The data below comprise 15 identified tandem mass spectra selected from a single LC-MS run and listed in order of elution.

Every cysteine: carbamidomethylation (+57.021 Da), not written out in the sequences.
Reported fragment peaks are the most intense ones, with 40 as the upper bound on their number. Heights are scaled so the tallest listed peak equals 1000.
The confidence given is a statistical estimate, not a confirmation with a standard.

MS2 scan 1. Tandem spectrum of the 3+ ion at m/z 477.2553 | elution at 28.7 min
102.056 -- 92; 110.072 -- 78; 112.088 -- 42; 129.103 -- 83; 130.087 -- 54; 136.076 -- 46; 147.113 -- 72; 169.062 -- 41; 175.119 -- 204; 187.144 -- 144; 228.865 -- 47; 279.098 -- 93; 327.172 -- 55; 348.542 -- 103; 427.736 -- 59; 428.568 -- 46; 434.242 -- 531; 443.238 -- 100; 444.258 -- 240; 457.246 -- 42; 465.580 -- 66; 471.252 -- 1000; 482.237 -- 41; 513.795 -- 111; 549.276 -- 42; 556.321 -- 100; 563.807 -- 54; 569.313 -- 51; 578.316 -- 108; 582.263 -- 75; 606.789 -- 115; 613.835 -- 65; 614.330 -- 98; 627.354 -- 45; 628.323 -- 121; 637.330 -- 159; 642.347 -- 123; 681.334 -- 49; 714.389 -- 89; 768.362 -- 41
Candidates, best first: {"EGAERGVSAIRER": "90%"}
Intensity explained: 68% | From protein: Apolipoprotein E (Apoe, P08226) | Protein positions: 178-190 | Species: Mus musculus | Stretches of unproven order: G2-R5, G6-R11
Fragment assignments:
- a1, 102.056
- imm(R-NH3), 112.088
- b2-H2O, 169.062
- y1, 175.119
- y12+++, 434.242
- y3-NH3, 443.238
- y8++, 444.258
- precursor-H2O+++, 471.252
- y9-NH3++, 513.795
- y4-NH3, 556.321
- b11++, 563.807
- y10-NH3++, 578.316
- b6-H2O, 582.263
- y11-NH3++, 613.835
- y5-NH3, 627.354
- b12++, 628.323
- y12-NH3++, 642.347
- b7-H2O, 681.334
- y6-NH3, 714.389
- b8-H2O, 768.362

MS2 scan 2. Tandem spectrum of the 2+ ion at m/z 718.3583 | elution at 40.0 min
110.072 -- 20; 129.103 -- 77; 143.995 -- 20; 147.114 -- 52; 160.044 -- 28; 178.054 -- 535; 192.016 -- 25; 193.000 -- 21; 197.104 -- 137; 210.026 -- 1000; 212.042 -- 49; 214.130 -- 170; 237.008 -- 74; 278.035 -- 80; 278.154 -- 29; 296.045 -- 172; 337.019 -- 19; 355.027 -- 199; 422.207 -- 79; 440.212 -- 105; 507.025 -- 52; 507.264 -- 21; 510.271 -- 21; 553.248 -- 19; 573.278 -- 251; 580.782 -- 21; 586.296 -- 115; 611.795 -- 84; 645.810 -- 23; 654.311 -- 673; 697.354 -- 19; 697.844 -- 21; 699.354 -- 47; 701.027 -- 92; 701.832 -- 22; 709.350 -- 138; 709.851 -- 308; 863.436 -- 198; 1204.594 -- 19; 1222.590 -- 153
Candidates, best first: {"GRPFDYNGPREK": "90%"}
Intensity explained: 31% | From protein: Protein disulfide-isomerase A4 (Pdia4, P08003) | Protein positions: 254-265 | Species: Mus musculus | Stretches of unproven order: G1-R2, P3-D5, Y6-R10
Fragment assignments:
- y1-H2O, 129.103
- y1, 147.114
- b2-NH3, 197.104
- b2, 214.130
- b5, 573.278
- b10++, 580.782
- y10++, 611.795
- precursor-H2O++, 709.350
- precursor-NH3++, 709.851
- y7, 863.436
- y10, 1222.590

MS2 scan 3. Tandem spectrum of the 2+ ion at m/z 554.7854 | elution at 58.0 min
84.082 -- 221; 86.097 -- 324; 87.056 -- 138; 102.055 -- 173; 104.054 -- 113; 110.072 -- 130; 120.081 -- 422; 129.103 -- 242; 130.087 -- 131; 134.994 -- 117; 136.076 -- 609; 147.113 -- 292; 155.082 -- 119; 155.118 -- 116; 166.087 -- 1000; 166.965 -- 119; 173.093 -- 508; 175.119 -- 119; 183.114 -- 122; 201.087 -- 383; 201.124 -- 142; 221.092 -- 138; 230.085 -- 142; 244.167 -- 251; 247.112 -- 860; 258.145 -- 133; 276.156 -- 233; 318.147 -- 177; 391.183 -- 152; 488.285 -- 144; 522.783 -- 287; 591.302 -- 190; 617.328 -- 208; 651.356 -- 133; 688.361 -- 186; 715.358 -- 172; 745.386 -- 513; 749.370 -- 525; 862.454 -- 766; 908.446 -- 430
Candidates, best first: {"VM[Oxidation]LTGTLSDR": "90%"}
Intensity explained: 28% | From protein: 85/88 kDa calcium-independent phospholipase A2 (Pla2g6, P97819) | Protein positions: 583-592 | Species: Mus musculus | Stretches of unproven order: V1-M2, T4-G5, T6-D9
Fragment assignments:
- imm(L/I), 86.097
- imm(M), 104.054
- y1, 175.119
- b2, 247.112
- precursor-CH4SO++, 522.783
- y5, 591.302
- y7, 749.370
- y8, 862.454

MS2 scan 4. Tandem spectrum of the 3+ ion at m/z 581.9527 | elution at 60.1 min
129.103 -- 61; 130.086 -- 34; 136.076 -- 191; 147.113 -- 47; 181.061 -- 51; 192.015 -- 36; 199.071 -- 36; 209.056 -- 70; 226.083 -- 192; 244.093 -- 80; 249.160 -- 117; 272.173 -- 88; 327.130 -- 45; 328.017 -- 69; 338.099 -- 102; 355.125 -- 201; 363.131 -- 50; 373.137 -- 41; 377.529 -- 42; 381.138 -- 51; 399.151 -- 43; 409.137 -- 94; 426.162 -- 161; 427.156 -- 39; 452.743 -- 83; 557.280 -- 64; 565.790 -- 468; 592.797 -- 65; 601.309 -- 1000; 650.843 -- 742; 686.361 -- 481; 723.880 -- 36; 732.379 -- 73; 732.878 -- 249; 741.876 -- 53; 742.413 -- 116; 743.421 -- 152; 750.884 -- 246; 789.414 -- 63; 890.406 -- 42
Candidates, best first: {"ENEAVAPEFTNRNPR": "99%"}
Intensity explained: 67% | From protein: Large ribosomal subunit protein uL18m (Mrpl18, Q9CQL5) | Protein positions: 40-54 | Species: Mus musculus | Stretches of unproven order: E1-N2, P7-E8, F9-N13, P14-R15
Fragment assignments:
- b2-H2O, 226.083
- b2, 244.093
- y2, 272.173
- b3-H2O, 355.125
- b3, 373.137
- b4-H2O, 426.162
- y7++, 452.743
- y9-NH3++, 557.280
- y9++, 565.790
- y10-NH3++, 592.797
- y10++, 601.309
- y11++, 650.843
- y12++, 686.361
- y13-H2O++, 741.876
- y13++, 750.884

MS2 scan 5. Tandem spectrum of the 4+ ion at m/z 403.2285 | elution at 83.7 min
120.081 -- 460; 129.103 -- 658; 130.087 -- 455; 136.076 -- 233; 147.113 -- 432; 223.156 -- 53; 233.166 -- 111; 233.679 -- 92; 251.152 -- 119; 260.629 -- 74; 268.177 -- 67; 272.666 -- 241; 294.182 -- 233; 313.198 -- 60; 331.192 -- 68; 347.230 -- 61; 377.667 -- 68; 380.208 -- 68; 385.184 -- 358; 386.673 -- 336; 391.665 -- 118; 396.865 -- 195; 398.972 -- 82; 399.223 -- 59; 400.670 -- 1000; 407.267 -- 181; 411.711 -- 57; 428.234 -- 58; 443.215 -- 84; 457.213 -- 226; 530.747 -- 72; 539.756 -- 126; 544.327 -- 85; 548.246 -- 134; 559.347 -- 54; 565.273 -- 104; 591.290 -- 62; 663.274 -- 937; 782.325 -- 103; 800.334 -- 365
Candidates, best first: {"KRILDEIEEHSIK": "90%"}
Intensity explained: 22% | From protein: Septin-2 (Septin2, P42208) | Protein positions: 197-209 | Species: Mus musculus | Stretches of unproven order: K1-E6, I7-H10, S11-I12
Fragment assignments:
- y1-H2O, 129.103
- y1-NH3, 130.087
- y1, 147.113
- b2-NH3, 268.177
- y3, 347.230
- precursor-NH3++++, 398.972
- precursor-NH3++++ isotope, 399.223
- y7++, 428.234

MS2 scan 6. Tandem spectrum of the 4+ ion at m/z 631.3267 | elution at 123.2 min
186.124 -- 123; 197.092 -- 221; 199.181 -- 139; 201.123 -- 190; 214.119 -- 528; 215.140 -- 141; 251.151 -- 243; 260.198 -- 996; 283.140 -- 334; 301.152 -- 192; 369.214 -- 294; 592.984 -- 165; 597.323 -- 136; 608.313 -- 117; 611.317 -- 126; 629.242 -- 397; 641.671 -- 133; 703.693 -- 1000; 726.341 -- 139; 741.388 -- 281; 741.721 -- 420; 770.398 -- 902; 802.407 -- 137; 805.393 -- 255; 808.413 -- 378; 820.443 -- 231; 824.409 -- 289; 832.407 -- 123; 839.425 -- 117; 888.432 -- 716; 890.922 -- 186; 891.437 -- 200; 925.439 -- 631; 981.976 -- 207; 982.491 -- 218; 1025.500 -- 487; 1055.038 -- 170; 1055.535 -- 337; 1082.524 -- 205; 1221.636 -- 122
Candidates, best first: {"VNSLGETAQRLIQSHPESAEDLK": "90%"}
Intensity explained: 64% | From protein: Spectrin alpha chain, non-erythrocytic 1 (Sptan1, P16546) | Protein positions: 1289-1311 | Species: Mus musculus | Stretches of unproven order: G5-E6, T7-S14, P16-D21, L22-K23
Fragment assignments:
- a2, 186.124
- b2-NH3, 197.092
- internal-SL, 201.123
- b2, 214.119
- y2, 260.198
- b3-H2O, 283.140
- b3, 301.152
- internal-PESAED, 629.242
- y17+++, 641.671
- y19+++, 703.693
- y20+++, 741.388
- y20+++ isotope, 741.721
- y21+++, 770.398
- y22+++, 808.413
- y8, 888.432
- y9, 1025.500
- y19++, 1055.038
- y19++ isotope, 1055.535

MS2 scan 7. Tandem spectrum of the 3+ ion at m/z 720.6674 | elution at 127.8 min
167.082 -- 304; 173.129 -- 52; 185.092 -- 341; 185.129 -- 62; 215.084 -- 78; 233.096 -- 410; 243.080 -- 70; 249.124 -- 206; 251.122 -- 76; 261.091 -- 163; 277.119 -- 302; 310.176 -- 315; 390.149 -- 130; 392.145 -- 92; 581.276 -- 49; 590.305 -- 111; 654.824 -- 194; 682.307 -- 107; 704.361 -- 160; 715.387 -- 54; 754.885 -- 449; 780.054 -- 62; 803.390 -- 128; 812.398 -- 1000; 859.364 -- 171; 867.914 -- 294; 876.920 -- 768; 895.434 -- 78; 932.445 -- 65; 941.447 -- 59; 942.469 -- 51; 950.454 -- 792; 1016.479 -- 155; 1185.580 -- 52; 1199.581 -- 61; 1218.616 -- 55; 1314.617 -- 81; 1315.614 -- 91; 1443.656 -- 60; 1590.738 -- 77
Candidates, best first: {"EMFEDTVEERVINEEYK": "99%"}
Intensity explained: 73% | From protein: Histone-binding protein RBBP7 (Rbbp7, Q60973) | Protein positions: 5-21 | Species: Mus musculus | Stretches of unproven order: E1-M2, E9-I12, N13-E15, Y16-K17
Fragment assignments:
- a2, 233.096
- b2-H2O, 243.080
- internal-FE-CO, 249.124
- b2, 261.091
- internal-FE, 277.119
- y2, 310.176
- b3-H2O, 390.149
- internal-FED, 392.145
- y9++, 590.305
- y10++, 654.824
- y5, 682.307
- y11++, 704.361
- y12++, 754.885
- y13-H2O++, 803.390
- y13++, 812.398
- y14-H2O++, 867.914
- y14++, 876.920
- y15-H2O++, 941.447
- y15++, 950.454

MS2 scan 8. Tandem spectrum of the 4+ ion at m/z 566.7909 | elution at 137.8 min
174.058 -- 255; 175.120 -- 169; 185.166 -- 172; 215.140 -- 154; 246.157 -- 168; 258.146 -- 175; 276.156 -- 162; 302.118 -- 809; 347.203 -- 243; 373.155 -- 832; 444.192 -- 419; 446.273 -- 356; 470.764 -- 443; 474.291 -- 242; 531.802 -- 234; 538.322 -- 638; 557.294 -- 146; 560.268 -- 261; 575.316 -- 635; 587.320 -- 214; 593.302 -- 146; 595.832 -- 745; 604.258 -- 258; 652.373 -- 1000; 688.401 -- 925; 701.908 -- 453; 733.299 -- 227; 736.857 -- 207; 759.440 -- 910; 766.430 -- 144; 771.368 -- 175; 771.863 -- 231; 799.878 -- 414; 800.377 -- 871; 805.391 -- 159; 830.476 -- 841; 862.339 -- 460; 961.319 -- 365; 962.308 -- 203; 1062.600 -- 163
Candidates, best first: {"TKGDSDEEVIQDGVRVFIEK": "90%"}
Intensity explained: 29% | Stretches of unproven order: T1-D6, G13-I18, E19-K20
Fragment assignments:
- y2-H2O, 258.146
- y2, 276.156
- y8++, 474.291
- y9++, 531.802
- y10-NH3++, 587.320
- y10++, 595.832
- b6, 604.258
- y11++, 652.373
- y12++, 701.908
- b7, 733.299
- y13++, 766.430
- b8, 862.339
- y9, 1062.600

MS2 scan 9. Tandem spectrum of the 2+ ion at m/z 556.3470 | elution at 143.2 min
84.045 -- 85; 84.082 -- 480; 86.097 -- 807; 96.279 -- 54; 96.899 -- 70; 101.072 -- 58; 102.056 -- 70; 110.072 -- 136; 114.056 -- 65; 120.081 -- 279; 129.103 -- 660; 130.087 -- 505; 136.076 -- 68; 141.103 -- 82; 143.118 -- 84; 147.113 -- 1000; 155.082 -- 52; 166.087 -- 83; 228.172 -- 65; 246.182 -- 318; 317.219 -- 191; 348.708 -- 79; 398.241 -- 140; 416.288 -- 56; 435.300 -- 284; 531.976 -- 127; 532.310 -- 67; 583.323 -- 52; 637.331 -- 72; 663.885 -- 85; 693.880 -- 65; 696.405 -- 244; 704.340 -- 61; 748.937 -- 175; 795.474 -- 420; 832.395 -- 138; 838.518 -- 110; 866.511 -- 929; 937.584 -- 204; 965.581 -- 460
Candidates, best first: {"[Acetyl]-AELRALVAVK": "99%"}
Intensity explained: 80% | Stretches of unproven order: L3-A5
Fragment assignments:
- imm(E-H2O), 84.045
- imm(K-NH3), 84.082
- imm(L/I), 86.097
- imm(E), 102.056
- b1, 114.056
- y1-H2O, 129.103
- y1-NH3, 130.087
- y1, 147.113
- y2-H2O, 228.172
- y2, 246.182
- y3, 317.219
- b6++, 348.708
- b7++, 398.241
- y4, 416.288
- y8++, 435.300
- b5, 583.323
- b6, 696.405
- b7, 795.474
- a8, 838.518
- b8, 866.511
- a9, 937.584
- b9, 965.581

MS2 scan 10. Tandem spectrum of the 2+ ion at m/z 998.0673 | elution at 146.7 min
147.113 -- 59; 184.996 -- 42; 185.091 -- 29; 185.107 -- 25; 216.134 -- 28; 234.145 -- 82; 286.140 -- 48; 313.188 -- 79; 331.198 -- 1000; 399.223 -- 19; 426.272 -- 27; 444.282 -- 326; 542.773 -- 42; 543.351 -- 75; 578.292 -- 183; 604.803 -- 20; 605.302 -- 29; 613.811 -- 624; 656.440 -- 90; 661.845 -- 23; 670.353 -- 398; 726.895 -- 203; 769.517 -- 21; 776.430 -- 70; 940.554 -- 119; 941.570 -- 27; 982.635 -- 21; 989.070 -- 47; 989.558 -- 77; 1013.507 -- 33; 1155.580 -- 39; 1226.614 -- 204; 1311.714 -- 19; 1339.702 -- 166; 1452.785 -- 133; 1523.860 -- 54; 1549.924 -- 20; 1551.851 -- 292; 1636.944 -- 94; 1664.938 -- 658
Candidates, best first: {"DAVIQNTRDAAAILVLPSK": "99%"}
Intensity explained: 98% | From protein: Long-chain fatty acid transport protein 5 (Slc27a5, Q4LDG0) | Protein positions: 164-182 | Species: Mus musculus | Stretches of unproven order: A2-V3, Q5-D9
Fragment assignments:
- y1, 147.113
- internal-PS, 185.091
- y2-H2O, 216.134
- y2, 234.145
- b3, 286.140
- y3-H2O, 313.188
- y3, 331.198
- b4, 399.223
- y4-H2O, 426.272
- y4, 444.282
- b10++, 542.773
- y5, 543.351
- b11++, 578.292
- b12-H2O++, 604.803
- b12-NH3++, 605.302
- b12++, 613.811
- y6, 656.440
- b13-NH3++, 661.845
- b13++, 670.353
- b14++, 726.895
- y7, 769.517
- b15++, 776.430
- y18++, 940.554
- y10, 982.635
- precursor-H2O++, 989.070
- precursor-NH3++, 989.558
- b9, 1013.507
- b11, 1155.580
- b12, 1226.614
- b13, 1339.702
- b14, 1452.785
- a15, 1523.860
- b15, 1551.851
- a16, 1636.944
- b16, 1664.938

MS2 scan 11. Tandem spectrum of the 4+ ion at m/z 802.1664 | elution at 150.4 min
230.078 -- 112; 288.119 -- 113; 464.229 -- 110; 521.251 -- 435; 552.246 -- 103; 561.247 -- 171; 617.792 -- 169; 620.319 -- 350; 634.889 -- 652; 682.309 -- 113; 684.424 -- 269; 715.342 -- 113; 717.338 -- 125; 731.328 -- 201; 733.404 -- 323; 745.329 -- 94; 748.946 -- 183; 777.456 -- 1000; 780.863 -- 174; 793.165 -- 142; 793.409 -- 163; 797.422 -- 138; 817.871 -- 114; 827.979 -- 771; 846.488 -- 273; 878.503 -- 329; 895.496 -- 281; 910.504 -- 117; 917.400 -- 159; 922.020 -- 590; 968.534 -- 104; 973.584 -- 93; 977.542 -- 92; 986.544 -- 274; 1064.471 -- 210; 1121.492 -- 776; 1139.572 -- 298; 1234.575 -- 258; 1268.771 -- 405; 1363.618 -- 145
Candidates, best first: {"TFSHELSDFGLESTTGEVPVVAIRTAKGEK": "90%"}
Intensity explained: 67% | From protein: Protein disulfide-isomerase A3 (Pdia3, P27773) | Protein positions: 306-335 | Species: Mus musculus | Stretches of unproven order: T1-L6, S7-D8, P19-V21, A22-K30
Fragment assignments:
- internal-TGE, 288.119
- b10-H2O++, 552.246
- b10++, 561.247
- b11++, 617.792
- y12++, 634.889
- b12++, 682.309
- y13++, 684.424
- b6, 715.342
- y14++, 748.946
- y15++, 777.456
- b15-H2O++, 817.871
- y16++, 827.979
- y17++, 878.503
- b8, 917.400
- y18++, 922.020
- y9, 973.584
- y19-H2O++, 977.542
- y19++, 986.544
- b9, 1064.471
- b10, 1121.492
- b11, 1234.575
- y12, 1268.771
- b12, 1363.618
Probably mixed in: AMQDAEVSKSDIGEVILVGGMTR, 3+, precursor 802.74. Ions: y4 464.229, y5 521.251, y6 620.319, y7 733.404, y8 846.488

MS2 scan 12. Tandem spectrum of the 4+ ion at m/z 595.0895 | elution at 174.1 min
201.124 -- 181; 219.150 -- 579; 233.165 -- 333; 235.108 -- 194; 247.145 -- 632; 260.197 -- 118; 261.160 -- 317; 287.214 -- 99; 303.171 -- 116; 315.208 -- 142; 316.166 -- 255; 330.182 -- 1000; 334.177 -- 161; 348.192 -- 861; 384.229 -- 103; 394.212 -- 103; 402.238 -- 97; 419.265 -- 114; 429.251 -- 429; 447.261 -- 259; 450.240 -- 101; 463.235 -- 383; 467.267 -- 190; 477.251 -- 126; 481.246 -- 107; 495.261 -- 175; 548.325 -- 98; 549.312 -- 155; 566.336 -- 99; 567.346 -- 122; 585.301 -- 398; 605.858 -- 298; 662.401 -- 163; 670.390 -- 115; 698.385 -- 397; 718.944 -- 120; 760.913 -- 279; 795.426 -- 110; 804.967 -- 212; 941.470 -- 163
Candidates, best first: {"REELGLAGDLILRPNNGIWIK": "90%"}
Intensity explained: 26% | Stretches of unproven order: R1-G5, G8-D9, R13-W19, I20-K21
Fragment assignments:
- y2, 260.197
- y3-NH3, 429.251
- y9++, 549.312
- b5, 585.301
- y10++, 605.858
- y11++, 662.401
- a6, 670.390
- b6, 698.385
- y12++, 718.944
- y14++, 804.967
- b9, 941.470

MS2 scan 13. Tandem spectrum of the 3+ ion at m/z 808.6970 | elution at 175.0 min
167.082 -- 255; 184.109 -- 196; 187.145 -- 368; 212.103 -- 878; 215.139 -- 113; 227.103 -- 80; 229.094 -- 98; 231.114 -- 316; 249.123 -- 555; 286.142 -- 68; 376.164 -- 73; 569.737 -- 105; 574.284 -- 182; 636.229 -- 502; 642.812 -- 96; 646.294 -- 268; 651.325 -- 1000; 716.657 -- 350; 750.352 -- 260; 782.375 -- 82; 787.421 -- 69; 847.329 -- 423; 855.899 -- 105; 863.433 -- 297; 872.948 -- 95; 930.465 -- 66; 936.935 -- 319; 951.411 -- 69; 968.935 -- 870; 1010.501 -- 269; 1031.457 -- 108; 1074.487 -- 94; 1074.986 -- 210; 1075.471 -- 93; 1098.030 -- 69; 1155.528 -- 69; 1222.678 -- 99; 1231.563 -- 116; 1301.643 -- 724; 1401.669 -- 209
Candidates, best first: {"EFPNPEM[Oxidation]FDPGHFLNGNGNFK": "90%"}
Intensity explained: 65% | From protein: Cytochrome P450 2C29 (Cyp2c29, Q64458) | Protein positions: 400-420 | Species: Mus musculus | Stretches of unproven order: E1-F2, P3-N4, P5-E6, F8-D9, P10-G11, N15-K21
Fragment assignments:
- internal-PN-CO, 184.109
- internal-PN, 212.103
- internal-PE, 227.103
- internal-GNG, 229.094
- a2, 249.123
- y10++, 574.284
- y12-NH3++, 642.812
- y12++, 651.325
- y19+++, 716.657
- y7, 750.352
- y14++, 782.375
- y15++, 855.899
- y8, 863.433
- y17-CH4SO++, 936.935
- y17++, 968.935
- y9, 1010.501
- y19++, 1074.487
- y19++ isotope, 1074.986
- y12, 1301.643

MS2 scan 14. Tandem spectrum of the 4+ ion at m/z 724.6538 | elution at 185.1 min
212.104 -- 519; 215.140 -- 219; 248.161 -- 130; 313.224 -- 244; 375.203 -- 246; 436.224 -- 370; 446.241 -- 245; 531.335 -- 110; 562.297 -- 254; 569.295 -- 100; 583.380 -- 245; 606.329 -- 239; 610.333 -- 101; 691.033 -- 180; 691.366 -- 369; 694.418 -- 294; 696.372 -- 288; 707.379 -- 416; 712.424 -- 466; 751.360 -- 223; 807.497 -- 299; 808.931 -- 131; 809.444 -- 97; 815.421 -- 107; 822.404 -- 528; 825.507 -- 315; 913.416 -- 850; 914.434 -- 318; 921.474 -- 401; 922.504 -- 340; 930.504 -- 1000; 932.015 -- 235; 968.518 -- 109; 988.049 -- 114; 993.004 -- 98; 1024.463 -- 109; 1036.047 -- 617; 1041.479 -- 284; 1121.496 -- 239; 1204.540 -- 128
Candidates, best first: {"ELKIDIIPNPQERTLTLVDTGIGMTK": "90%"}
Intensity explained: 56% | From protein: Heat shock protein HSP 90-beta (Hsp90ab1, P11499) | Protein positions: 70-95 | Species: Mus musculus | Stretches of unproven order: E1-I6, P8-N9, P10-L17, G21-I22, G23-M24, T25-K26
Fragment assignments:
- internal-PN, 212.104
- a2, 215.140
- y2, 248.161
- y4, 436.224
- y6, 606.329
- y19+++, 691.033
- y19+++ isotope, 691.366
- b6-H2O, 694.418
- y7, 707.379
- b6, 712.424
- b7-H2O, 807.497
- y15-H2O++, 808.931
- y8, 822.404
- b7, 825.507
- y9, 921.474
- y17++, 930.504
- y19++, 1036.047

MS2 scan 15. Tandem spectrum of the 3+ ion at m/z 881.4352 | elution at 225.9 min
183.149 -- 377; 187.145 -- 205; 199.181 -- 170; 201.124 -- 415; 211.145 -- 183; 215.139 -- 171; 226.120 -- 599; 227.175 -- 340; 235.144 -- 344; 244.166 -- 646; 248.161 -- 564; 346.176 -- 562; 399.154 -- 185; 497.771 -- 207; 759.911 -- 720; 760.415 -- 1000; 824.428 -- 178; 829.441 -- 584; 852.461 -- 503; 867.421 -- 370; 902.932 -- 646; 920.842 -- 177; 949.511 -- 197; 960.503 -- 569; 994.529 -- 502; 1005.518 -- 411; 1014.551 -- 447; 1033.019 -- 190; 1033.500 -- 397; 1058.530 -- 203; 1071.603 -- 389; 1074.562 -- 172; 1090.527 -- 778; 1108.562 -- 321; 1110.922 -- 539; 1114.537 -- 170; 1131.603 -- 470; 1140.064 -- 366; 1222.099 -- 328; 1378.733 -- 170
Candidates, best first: {"VTYVDFLAYDILDQYRM[Oxidation]FEPK": "90%"}
Intensity explained: 28% | Stretches of unproven order: V1-T2, F6-L7, Y9-D13, Q14-E19, P20-K21
Fragment assignments:
- b2, 201.124
- y2, 244.166
- b3-H2O, 346.176
- y13++, 867.421
- y14++, 902.932
- y16++, 1033.019
- y17-CH4SO++, 1058.530
- y17++, 1090.527
- y8, 1114.537
- y18++, 1140.064

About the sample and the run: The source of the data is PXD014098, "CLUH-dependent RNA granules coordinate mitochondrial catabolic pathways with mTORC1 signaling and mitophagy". Origin (species): Mus musculus. Proteins extracted in 4% SDS, acetone precipitated, reduced/alkylated, LysC/trypsin digested, SDB-RPS StageTip desalted; Easy nLC 1000 with 50 cm C18 column, 240 min gradient, Q Exactive Plus DDA top10 HCD; MaxQuant LFQ. Sample details: material: primary hepatocytes; genotype: liver-specific Cluh knockout. The protease here was trypsin. The peptide ions were fragmented by HCD.